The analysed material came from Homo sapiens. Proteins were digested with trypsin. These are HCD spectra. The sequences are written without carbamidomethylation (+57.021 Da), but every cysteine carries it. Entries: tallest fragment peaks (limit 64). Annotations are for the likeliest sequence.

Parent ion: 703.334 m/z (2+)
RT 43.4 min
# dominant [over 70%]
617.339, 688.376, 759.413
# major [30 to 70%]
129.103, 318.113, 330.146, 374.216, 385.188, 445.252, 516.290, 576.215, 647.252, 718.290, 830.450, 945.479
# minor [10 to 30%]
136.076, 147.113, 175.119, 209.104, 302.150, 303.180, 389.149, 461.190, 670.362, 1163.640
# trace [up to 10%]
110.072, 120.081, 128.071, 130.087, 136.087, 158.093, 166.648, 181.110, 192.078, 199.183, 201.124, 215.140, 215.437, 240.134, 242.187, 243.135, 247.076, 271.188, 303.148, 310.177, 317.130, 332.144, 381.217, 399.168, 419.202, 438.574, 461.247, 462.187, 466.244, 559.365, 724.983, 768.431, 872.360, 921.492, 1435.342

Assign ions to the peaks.
  120.081 immonium F
  158.093 y1-NH3
  175.119 y1
  247.076 internal MD
  302.150 a3
  303.180 y2
  318.113 internal AMD
  330.146 b3
  374.216 y3
  389.149 internal AMDA
  445.252 y4
  461.190 b4
  516.290 y5
  576.215 b5
  617.339 y6
  647.252 b6
  670.362 y7-H2O
  688.376 y7
  718.290 b7
  759.413 y8
  830.450 y9
  872.360 b9-H2O
  945.479 y10

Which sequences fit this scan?
1. (-17.03)-QFAMDAAATAAAQR 0.99

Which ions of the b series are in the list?
b3, b4, b5, b6 and b7.

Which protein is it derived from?
Angiomotin-like protein 2 (AMOTL2, Q9Y2J4), residues 581 to 594.

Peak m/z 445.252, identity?
m/z: 445.252 | Ion: y4 | Description: the last 4 residues (AAQR), charge 1+

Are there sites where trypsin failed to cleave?
Zero.